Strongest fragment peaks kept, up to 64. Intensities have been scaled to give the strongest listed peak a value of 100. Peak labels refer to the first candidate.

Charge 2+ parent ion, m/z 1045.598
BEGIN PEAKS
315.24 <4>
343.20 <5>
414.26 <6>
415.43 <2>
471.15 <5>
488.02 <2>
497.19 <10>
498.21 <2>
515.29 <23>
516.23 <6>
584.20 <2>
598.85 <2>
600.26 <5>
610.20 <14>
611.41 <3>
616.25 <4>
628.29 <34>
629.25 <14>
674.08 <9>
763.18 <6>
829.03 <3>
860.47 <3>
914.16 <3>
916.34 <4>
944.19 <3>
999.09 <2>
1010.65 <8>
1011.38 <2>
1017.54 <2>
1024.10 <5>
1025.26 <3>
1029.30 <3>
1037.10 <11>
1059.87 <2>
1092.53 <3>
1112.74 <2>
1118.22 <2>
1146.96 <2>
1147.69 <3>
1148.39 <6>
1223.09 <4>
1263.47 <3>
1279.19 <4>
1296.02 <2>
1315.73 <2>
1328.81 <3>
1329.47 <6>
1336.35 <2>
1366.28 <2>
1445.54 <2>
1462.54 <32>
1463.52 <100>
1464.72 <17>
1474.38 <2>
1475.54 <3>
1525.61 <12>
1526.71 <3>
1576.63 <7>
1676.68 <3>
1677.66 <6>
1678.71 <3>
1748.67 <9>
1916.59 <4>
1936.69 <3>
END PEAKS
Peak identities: 315.24 -> a1, 343.20 -> b1, 414.26 -> b2, 415.43 -> b2+i, 497.19 -> b3-H2O or y4-H2O, 515.29 -> y4 or b3, 610.20 -> b4-H2O, 616.25 -> y5, 628.29 -> b4, 629.25 -> b4+i, 1147.69 -> y10, 1462.54 -> y13
Candidate peptides:
* (tmt)-IATIPAFGTIMETVIQR | 90%
PTMs: a TMT 6/10/11-plex tag on the N-terminus | Calculated mass: 2089.1808 Da | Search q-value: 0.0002 | Source protein: RAB11-binding protein RELCH (Relch, Q148V7) | Location: 1021-1037 | Taxon: Mus musculus | Observed mass: 2089.181 Da | Stretches of unproven order: T3-I4, P5-F7, G8-E12, T13-R17

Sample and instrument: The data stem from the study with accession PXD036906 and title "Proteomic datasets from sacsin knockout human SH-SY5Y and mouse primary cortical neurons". The sample was taken from Mus musculus. Proteolysis was carried out with trypsin. Fragmentation technique: CID. Fragment m/z values are accurate only to about 0.5.